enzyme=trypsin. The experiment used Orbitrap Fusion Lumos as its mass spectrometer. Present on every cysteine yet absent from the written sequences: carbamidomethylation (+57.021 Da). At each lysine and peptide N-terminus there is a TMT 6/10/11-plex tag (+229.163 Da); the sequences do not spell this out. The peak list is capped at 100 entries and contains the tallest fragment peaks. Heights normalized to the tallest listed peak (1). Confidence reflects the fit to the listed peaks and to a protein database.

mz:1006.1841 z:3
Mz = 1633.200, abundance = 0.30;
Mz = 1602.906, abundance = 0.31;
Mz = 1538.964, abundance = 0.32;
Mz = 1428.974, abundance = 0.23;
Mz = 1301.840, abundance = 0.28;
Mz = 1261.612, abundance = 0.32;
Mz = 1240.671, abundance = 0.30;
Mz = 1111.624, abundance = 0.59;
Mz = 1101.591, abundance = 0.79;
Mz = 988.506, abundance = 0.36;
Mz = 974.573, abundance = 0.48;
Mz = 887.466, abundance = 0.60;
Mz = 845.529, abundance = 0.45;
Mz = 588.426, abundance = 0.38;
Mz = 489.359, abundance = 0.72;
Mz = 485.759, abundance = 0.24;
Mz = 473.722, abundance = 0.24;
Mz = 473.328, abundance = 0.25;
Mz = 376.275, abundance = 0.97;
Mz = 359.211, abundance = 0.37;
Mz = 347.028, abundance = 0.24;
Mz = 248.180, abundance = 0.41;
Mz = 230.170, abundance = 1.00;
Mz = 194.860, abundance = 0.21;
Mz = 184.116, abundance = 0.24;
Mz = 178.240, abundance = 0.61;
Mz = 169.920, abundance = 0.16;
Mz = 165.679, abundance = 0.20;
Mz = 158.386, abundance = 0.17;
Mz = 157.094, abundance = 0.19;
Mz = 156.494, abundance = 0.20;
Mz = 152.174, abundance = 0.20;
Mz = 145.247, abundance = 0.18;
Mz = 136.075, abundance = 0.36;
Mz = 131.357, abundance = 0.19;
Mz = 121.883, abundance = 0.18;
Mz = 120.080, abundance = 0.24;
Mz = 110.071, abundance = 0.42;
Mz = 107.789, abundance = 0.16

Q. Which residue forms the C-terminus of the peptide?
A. Lysine (K).

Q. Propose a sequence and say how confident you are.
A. EVSQVDTICECLLEHEEQVLK
Match probability: 0.99

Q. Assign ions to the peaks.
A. tag ion = 230.170; y1 = 376.275; b8 = 1101.591; y2 = 489.359; b6 = 887.466; y7 = 1111.624; y6 = 974.573; y5 = 845.529; imm. H = 110.071; y3 = 588.426; b1 = 359.211; b7 = 988.506; b9 = 1261.612; y8 = 1240.671

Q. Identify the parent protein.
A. Nucleoporin Nup133/Nup155-like C-terminal domain-containing protein (NUP133, A0ABI7XXY0), residues 692 to 712.

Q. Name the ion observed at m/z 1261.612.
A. Peak m/z 1261.612 -> b9: the first 9 residues (EVSQVDTIC), charge 1+.

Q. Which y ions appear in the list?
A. y1, y2, y3, y5, y6, y7 and y8.